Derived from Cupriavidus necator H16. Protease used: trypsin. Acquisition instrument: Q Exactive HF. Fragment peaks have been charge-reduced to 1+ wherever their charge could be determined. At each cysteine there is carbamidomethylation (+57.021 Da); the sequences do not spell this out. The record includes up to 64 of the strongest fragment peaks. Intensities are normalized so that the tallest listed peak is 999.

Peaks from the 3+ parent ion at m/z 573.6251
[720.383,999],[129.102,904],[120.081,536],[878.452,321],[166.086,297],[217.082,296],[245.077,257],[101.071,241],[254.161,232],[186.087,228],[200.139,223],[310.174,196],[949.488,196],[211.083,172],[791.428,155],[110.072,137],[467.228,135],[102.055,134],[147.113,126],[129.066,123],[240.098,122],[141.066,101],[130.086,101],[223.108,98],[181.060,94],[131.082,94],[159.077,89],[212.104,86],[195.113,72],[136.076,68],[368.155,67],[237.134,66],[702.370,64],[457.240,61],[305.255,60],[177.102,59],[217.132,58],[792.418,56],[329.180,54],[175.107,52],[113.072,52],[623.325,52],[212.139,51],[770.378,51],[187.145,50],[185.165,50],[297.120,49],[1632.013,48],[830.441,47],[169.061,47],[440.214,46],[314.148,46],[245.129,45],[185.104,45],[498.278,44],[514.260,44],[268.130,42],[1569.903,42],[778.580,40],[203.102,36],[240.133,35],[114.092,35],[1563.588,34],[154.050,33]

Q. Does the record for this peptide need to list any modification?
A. Nope.

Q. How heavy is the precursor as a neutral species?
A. M = (m/z − 1.00728) × 3 = 1717.853 Da.

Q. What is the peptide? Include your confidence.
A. AKEQQGQASAPRPFGF (very strong)

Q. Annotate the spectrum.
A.
Q immonium 101.071
E immonium 102.055
F immonium 120.081
y1 166.086
b2 200.139
y2 223.108
int(QQG) 314.148
b3 329.180
b4-NH3 440.214
b4 457.240
y4 467.228
int(PRPF) 498.278
int(KEQQ) 514.260
y5 623.325
y6 720.383
b7 770.378
y8 878.452
y9 949.488

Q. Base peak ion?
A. The signal at m/z 720.383 corresponds to y6, namely the last 6 residues (PRPFGF), charge 1+.

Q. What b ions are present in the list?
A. b2, b3, b4 and b7.